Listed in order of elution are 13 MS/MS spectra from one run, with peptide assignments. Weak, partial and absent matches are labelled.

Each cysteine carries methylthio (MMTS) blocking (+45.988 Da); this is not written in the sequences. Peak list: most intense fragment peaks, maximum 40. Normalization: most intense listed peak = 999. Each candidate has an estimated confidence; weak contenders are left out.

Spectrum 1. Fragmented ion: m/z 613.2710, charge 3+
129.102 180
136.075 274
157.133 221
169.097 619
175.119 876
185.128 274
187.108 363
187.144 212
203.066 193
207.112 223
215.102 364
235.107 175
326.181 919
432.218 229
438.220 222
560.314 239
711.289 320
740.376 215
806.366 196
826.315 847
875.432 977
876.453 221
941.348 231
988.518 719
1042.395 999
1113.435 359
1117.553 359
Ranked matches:
  VDCNNQELSNNKQER picked at isotope +1: 98%
Theoretical neutral mass: 1835.7890 Da; Share of listed intensity explained: 39%; Protein match: Trehalose synthase complex regulatory subunit TPS3 (TPS3, P38426)
Fragment assignments:
- 175.119: y(1)
- 432.218: y(3)
- 560.314: y(4)
- 875.432: y(7)
- 438.220: y(7)²⁺
- 988.518: y(8)
- 1117.553: y(9)
- 215.102: b(2)
- 187.108: a(2)

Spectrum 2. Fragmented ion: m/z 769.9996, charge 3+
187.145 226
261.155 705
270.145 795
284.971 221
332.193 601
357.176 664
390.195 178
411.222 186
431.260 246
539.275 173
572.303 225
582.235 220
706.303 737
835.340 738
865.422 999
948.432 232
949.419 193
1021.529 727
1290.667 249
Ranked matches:
  QIDGASSPSSNEDALESDNNEK picked at isotope +1: 60%
Fragment assignments:
- 390.195: y(3)
- 706.303: y(6)
- 835.340: y(7)
- 948.432: y(8)
- 357.176: b(3)

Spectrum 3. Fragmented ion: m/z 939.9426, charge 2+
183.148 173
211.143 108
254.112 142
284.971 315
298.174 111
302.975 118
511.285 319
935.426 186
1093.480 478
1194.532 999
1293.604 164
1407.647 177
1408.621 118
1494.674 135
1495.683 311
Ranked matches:
  SSPLSNVTSAQN[+0.9840]SSSQQR: 45%
  SSPLSNVTSAQNSSSQ[+0.9840]QR: 15%
  SSPLSNVTSAQNSSSQQ[+0.9840]R: 15%
  SSPLSNVTSAQ[+0.9840]NSSSQQR: 15%
Protein match: Transcriptional activator of sulfur metabolism MET4 (MET4, P32389)
Fragment assignments (best match):
- 935.426: y(8)
- 1093.480: y(10)
- 1194.532: y(11)
- 1293.604: y(12)
- 1407.647: y(13)
- 1494.674: y(14)
- 254.112: b(3)-H2O
- 183.148: int. PL-CO
- 211.143: int. PL
- 298.174: int. SPL
- 511.285: int. PLSNV

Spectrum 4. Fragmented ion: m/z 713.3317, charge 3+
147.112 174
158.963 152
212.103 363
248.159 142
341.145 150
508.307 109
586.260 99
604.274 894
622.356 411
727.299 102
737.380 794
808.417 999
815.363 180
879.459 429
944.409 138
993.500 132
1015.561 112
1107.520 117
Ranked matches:
  KMDASAPNESNNAAN[+0.9840]NFLTK: 85%
  KMDASAPNESNNAANN[+0.9840]FLTK: 15%
Theoretical neutral mass: 2136.9746 Da; Precursor mass error: -0.6 ppm; Share of listed intensity explained: 91%; Protein match: Arrestin-related trafficking adapter 3 (ALY2, P47029)
Fragment assignments (best match):
- 147.112: y(1)
- 248.159: y(2)
- 508.307: y(4)
- 622.356: y(5)
- 737.380: y(6)
- 808.417: y(7)
- 879.459: y(8)
- 993.500: y(9)
- 604.274: b(6)
- 815.363: b(8)
- 944.409: b(9)
- 586.260: b(6)-H2O
- 212.103: int. PN
- 341.145: int. PNE

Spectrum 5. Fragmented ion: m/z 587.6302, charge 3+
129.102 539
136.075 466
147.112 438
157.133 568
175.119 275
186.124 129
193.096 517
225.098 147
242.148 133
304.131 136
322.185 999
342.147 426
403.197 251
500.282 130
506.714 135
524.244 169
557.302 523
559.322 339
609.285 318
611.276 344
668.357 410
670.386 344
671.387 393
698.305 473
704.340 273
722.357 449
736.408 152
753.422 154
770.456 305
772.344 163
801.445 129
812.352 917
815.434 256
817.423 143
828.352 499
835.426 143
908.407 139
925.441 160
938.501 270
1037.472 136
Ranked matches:
  IQQHNTILNSSSDFR picked at isotope +1: 99%
Theoretical neutral mass: 1758.8649 Da; Share of listed intensity explained: 36%; Protein match: Pre-mRNA-splicing helicase BRR2 (BRR2, P32639)
Fragment assignments:
- 175.119: y(1)
- 322.185: y(2)
- 524.244: y(4)
- 611.276: y(5)
- 698.305: y(6)
- 812.352: y(7)
- 925.441: y(8)
- 242.148: b(2)
- 722.357: b(6)
- 835.426: b(7)
- 908.407: y(8)-NH3
- 704.340: b(6)-H2O
- 817.423: b(7)-H2O

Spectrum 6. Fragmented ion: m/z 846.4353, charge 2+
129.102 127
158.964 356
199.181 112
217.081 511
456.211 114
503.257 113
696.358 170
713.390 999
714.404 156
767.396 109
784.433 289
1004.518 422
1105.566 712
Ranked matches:
  KNDDITTNNQPKFR picked at isotope +1: 60%
Fragment assignments:
- 1004.518: y(8)
- 1105.566: y(9)

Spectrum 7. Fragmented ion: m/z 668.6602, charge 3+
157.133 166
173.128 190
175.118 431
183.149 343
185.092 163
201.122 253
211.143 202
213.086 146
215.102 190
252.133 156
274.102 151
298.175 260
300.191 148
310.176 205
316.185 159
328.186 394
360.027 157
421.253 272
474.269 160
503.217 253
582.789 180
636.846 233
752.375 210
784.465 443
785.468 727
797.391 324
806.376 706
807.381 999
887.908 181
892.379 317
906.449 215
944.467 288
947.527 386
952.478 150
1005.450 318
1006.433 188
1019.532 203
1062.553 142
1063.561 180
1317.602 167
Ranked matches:
  KVYSNTGGNHFNFDFVR picked at isotope +2: 90%
Theoretical neutral mass: 2000.9493 Da; Share of listed intensity explained: 22%; Protein match: U3 small nucleolar RNA-associated protein 22 (UTP22, P53254)
Fragment assignments:
- 175.118: y(1)
- 421.253: y(3)
- 797.391: y(6)
- 944.467: y(7)
- 806.376: y(14)²⁺
- 887.908: y(15)²⁺
- 211.143: b(2)-NH3

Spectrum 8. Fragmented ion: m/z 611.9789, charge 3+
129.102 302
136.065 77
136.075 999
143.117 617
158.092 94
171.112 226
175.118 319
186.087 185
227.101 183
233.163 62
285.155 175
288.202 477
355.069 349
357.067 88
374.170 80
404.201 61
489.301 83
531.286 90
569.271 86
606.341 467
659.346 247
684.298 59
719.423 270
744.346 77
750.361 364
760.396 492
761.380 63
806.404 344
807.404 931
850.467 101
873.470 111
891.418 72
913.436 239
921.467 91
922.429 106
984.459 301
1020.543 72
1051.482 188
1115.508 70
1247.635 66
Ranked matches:
  NAVNSTPEFLTQQDIR picked at isotope +1: 99%
Theoretical neutral mass: 1831.9064 Da; Share of listed intensity explained: 26%; Protein match: RQC trigger complex helicase SLH1 (SLH1, P53327)
Fragment assignments:
- 175.118: y(1)
- 288.202: y(2)
- 531.286: y(4)
- 659.346: y(5)
- 760.396: y(6)
- 873.470: y(7)
- 1020.543: y(8)
- 186.087: b(2)
- 285.155: b(3)
- 569.271: b(6)-H2O
- 158.092: a(2)
- 374.170: int. PEF

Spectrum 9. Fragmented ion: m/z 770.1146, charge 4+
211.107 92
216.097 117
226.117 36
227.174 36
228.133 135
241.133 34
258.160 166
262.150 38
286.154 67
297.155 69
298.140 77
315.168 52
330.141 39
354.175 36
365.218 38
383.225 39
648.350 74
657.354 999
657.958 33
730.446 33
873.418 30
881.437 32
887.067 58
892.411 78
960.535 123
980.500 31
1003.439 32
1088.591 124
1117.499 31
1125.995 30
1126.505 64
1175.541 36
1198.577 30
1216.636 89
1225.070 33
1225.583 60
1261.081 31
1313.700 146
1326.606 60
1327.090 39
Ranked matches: no peptide assigned

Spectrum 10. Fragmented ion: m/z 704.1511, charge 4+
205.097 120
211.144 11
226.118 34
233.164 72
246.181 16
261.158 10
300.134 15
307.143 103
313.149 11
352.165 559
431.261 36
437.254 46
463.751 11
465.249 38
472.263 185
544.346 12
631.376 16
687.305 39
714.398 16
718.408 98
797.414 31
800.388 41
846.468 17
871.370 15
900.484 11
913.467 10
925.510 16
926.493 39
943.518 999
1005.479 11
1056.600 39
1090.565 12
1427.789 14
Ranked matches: no peptide assigned

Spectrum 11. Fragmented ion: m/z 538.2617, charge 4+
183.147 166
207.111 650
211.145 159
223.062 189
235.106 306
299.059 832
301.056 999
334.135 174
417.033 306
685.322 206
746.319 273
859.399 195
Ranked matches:
  SFVFEGLPFEHITSMHDR picked at isotope +1: 60%
Fragment assignments:
- 746.319: y(6)
- 859.399: y(7)
- 685.322: y(11)²⁺
- 235.106: b(2)
- 207.111: a(2)

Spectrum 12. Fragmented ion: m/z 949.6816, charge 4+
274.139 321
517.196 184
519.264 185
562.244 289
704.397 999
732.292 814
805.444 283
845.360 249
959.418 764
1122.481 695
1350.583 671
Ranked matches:
  RCPNSQINYIDPETNM[+15.9949]FHDIEFFDTPPLYSK picked at isotope +2: 85%
Theoretical neutral mass: 3792.6899 Da; Share of listed intensity explained: 81%; Protein match: Protein PER1 (PER1, P25625)
Fragment assignments:
- 704.397: y(6)
- 805.444: y(7)
- 517.196: b(4)
- 732.292: b(6)
- 959.418: b(8)
- 1122.481: b(9)
- 1350.583: b(11)

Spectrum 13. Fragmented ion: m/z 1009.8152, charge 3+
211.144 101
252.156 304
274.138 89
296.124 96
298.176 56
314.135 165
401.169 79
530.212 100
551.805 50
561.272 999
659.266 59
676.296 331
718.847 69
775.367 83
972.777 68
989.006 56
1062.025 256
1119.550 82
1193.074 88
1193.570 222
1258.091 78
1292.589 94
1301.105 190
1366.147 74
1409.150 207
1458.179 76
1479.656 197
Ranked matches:
  IPSESEFDFNLLRPTMNNFVN[+0.9840]GQSNR: 90%
Theoretical neutral mass: 3026.4192 Da; Precursor mass error: +1.5 ppm; Share of listed intensity explained: 80%; Protein match: Protein RCR2 (RCR2, Q03446)
Fragment assignments:
- 561.272: y(5)
- 676.296: y(6)
- 775.367: y(7)
- 1479.656: y(13)
- 1062.025: y(18)²⁺
- 1119.550: y(19)²⁺
- 1193.074: y(20)²⁺
- 1301.105: y(22)²⁺
- 1409.150: y(24)²⁺
- 211.144: b(2)
- 298.176: b(3)
- 659.266: y(6)-NH3
- 1292.589: y(22)-NH3²⁺
- 296.124: int. PSE-H2O
- 314.135: int. PSE
- 401.169: int. PSES
- 530.212: int. PSESE
- 1193.570: y(20)²⁺ iso1

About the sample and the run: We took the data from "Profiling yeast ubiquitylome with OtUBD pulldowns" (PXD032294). Material from Saccharomyces cerevisiae was analysed. Experimental condition: material: whole cell lysate, affinity pulldown eluate; medium: YPD; time: mid-exponential phase. The peptides result from digestion with trypsin. Instrument used: Q Exactive.